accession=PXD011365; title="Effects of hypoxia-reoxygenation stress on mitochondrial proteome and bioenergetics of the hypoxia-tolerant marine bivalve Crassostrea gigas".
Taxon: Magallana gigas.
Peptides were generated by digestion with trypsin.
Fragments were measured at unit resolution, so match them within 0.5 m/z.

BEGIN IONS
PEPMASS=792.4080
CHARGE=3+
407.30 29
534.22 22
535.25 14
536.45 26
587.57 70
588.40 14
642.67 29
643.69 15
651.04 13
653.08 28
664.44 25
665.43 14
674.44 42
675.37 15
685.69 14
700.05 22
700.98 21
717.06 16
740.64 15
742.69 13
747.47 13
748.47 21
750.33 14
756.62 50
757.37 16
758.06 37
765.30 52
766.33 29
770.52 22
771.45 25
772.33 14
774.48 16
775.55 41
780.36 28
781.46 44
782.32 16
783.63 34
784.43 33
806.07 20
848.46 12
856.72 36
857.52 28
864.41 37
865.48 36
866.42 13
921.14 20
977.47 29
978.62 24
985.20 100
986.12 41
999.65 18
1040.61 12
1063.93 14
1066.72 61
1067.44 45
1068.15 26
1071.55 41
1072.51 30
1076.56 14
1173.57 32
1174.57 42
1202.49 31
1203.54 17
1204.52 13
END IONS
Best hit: RMLEGANALDMPVIVTEQYPK
Confidence: confident
Not ruled out: -
Molecular formula: C104H171N27O32S2 | Mass error: -0.1 ppm | Share of listed intensity explained: 45% | Bonds covered: 10 of 20 | Order taken from the database: R1-D10, P20-K21
Fragment assignments:
y3	407.30
y4	535.25
b10++	536.45
y10++	587.57
y11++	653.08
b13++	700.05
b14++	756.62
y6	765.30
y6 iso1	766.33
b15++	806.07
b16++	856.72
y7	864.41
b17++	921.14
y8	977.47
b18++	985.20
b19++	1066.72
b10	1071.55
b10 iso1	1072.51
y9	1076.56
y10	1173.57
b11	1202.49
b11 iso1	1203.54